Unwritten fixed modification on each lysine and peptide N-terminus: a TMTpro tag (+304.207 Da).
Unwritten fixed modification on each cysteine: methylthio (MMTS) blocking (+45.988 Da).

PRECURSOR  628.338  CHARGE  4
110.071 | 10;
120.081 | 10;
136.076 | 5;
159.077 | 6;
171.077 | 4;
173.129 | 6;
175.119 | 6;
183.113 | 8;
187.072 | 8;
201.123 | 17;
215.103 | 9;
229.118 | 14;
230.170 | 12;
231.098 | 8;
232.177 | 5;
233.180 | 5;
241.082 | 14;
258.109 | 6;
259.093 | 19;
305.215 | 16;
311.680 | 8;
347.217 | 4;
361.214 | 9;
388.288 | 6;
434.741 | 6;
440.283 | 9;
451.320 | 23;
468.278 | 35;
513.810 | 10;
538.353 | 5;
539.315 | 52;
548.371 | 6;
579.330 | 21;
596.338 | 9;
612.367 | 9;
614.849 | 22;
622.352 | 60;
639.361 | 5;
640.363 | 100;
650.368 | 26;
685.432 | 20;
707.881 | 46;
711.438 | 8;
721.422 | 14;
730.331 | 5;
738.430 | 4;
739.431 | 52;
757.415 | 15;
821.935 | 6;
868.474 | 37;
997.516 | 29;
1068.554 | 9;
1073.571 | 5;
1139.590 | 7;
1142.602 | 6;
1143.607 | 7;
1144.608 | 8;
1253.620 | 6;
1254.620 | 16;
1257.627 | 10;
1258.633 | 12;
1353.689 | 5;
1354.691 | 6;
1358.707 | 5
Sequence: YATVEEVDAAMNARPHK - 99%
PTMs: only the fixed ones; Chemical formula: C97[13C]14H178N26[15N]4O33S; Calculated monoisotopic mass: 2509.3244 Da; Explained intensity: 79%; Bond coverage: 13 of 16; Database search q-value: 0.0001; Specificity: one end was not made by the enzyme
Peak labels:
- 640.36: b3
- 622.35: b3-H2O
- 739.43: b4
- 539.32: b2
- 707.88: y10²⁺
- 868.47: b5
- 468.28: b1
- 997.52: b6
- 650.37: y9²⁺
- 451.32: y1
- 614.85: y8²⁺
- 579.33: y7²⁺
- 685.43: y3
- 259.09: int EE
- 201.12: int TV
- 305.22: tag ion
- 757.42: y11²⁺
- 229.12: int VE
- 721.42: b4-H2O
- 241.08: int EE-H2O
- 513.81: y6²⁺
- 110.07: imm(H)
- 215.10: int VD
- 440.28: a1
- 612.37: a3
- 231.10: int EE-CO
- 187.07: int DA
- 711.44: a4
- 183.11: int TV-H2O
- 159.08: int DA-CO
- 173.13: int TV-CO
- 821.94: y12²⁺
- 1354.69: b10+i
- 258.11: int DAA
- 1353.69: b10
- 136.08: imm(Y)

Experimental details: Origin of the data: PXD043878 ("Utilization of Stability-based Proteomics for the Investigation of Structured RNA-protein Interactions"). Species of origin: Homo sapiens. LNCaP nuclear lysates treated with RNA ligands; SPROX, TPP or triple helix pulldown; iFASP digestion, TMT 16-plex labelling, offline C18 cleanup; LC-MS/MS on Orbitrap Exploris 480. Sample conditions: strain: LNCaP; material: nuclear lysate. The peptides result from digestion with trypsin. The spectra come from Orbitrap Exploris 480, and fragmentation was by HCD.